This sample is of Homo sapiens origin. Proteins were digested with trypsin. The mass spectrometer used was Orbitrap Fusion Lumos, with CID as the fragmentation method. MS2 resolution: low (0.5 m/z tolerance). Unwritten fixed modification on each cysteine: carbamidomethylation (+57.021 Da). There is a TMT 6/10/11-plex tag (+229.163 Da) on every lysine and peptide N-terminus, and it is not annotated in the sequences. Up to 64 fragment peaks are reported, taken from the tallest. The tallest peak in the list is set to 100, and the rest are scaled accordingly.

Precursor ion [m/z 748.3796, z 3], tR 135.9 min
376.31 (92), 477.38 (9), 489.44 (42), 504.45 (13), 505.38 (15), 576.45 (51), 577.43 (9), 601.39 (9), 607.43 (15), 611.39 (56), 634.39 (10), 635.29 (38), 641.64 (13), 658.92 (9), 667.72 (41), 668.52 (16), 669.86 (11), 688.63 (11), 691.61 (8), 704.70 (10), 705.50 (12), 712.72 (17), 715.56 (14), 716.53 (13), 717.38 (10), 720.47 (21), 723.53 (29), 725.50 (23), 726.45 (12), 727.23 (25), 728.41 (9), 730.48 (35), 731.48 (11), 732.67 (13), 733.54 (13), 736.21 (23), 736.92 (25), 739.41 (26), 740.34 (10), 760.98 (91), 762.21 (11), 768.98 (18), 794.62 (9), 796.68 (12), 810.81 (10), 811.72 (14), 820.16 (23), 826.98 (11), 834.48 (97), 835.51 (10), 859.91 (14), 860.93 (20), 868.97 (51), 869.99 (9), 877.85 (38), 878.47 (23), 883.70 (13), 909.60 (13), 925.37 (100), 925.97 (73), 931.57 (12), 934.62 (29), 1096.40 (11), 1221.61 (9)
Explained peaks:
y1 +K 376.31
y2 +I 489.44
y3 +S 576.45
y4 +F 723.53
y5 +A 794.62
y6 +D 909.60
b9 1221.61
b9^2+ 611.39
b10^2+ +L 667.72
b11^2+ +D 725.50
b12^2+ +A 760.98
b13^2+ +F 834.48
b14^2+ +S 877.85
b15^2+ +I 934.62
b14-H2O^2+ 868.97
b5 or y4-H2O 705.50
y3 M+1 577.43
Likeliest peptide: GDDTSCENLLDAFSIK
Confidence: 99%
Modifications: only the fixed ones | Mass error: -1.0 ppm | Intensity explained: 45% | Backbone bonds with an ion: 7 of 15 | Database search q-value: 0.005 | Organism: Homo sapiens